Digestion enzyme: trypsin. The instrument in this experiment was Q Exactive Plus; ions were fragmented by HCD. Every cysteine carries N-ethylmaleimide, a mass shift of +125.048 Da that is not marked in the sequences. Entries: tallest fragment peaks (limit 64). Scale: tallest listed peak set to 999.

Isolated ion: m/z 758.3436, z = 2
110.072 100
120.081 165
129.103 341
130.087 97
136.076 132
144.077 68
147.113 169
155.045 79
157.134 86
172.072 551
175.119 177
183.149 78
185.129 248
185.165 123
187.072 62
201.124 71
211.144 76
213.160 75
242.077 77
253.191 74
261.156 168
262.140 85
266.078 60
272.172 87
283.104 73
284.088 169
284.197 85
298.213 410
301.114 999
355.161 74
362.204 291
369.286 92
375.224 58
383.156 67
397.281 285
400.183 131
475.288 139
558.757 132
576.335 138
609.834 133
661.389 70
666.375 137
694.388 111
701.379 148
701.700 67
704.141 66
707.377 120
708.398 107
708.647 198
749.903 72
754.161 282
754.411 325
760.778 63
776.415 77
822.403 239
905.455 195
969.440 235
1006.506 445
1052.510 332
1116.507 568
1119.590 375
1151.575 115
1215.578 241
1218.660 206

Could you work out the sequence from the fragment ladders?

The precursor at m/z 758.3436, charge 2+, has a neutral mass of 1514.673 Da.

y ions, from the C-terminus, starting at water plus a proton (19.018):
y1 147.113: +128.095 = K
y2 261.156: +114.043 = N
y3 362.204: +101.048 = T
y4 475.288: +113.084 = L/I
y5 576.335: +101.047 = T
y6 707.377: +131.042 = M
y7 822.403: +115.026 = D
y8 969.440: +147.037 = M(+15.99)
y9 1116.507: +147.067 = F
y10 1215.578: +99.071 = V
Spacing between the final y ion and MH+: 300.10 = an open gap

b series (read from the N-terminus; start 1.007, a proton):
b2 172.072: +171.065 = possibly G + N
b3 301.114: +129.042 = E
b4 400.183: +99.069 = V

Sequence with mass gaps: [171.065 Da]EVFM[+15.9949]DMTLTNK. Mass does not tell L from I, so L stands for either.

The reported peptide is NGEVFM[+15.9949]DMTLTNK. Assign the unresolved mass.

NG accounts for the 171.065 gap (calc. 171.064).
Whole peptide: calculated 1514.675 Da, measured 1514.673.

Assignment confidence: almost certain, 99%
Annotation: 120.081 is immonium F; 129.103 is y1-H2O; 130.087 is y1-NH3; 144.077 is a2; 147.113 is y1; 155.045 is b2-NH3; 172.072 is b2; 187.072 is int(GE); 261.156 is y2; 283.104 is b3-H2O; 284.088 is b3-NH3; 301.114 is b3; 362.204 is y3; 383.156 is b4-NH3; 400.183 is b4; 475.288 is y4; 558.757 is y9²⁺; 576.335 is y5; 707.377 is y6; 822.403 is y7; 969.440 is y8; 1052.510 is y9-CH4SO; 1116.507 is y9; 1151.575 is y10-CH4SO; 1215.578 is y10